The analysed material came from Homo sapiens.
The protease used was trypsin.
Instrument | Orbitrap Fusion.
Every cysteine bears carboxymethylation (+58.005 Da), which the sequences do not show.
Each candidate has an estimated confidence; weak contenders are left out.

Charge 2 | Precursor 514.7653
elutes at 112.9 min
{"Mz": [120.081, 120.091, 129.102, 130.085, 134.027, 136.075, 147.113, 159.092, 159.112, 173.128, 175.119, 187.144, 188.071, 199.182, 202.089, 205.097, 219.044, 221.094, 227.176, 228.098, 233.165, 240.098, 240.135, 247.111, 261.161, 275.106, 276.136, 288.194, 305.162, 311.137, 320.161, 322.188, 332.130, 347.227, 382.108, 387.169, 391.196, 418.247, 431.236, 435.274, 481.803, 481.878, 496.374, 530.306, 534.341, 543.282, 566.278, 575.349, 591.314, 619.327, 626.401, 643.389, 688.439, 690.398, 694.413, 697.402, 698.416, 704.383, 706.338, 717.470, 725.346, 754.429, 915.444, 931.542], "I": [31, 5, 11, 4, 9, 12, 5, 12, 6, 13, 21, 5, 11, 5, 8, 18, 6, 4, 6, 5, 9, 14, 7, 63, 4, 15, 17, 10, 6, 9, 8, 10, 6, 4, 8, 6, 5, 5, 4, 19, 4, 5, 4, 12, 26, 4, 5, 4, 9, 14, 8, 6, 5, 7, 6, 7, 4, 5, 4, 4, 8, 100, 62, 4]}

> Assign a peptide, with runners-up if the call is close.
LCGYVIFR
How sure: very strong

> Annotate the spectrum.
754.43 (y6), 247.11 (a2), 915.44 (y7), 120.08 (immonium F), 534.34 (y4), 175.12 (y1), 435.27 (y3), 275.11 (b2), 136.08 (immonium Y), 322.19 (y2), 233.17 (int IF-CO), 320.16 (int GYV), 382.11 (int CGY), 697.40 (y5), 305.16 (y2-NH3), 219.04 (int CG), 332.13 (b3), 418.25 (y3-NH3), 221.09 (int GY), 261.16 (int IF)

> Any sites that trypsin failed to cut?
There are none.

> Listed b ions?
b2 and b3.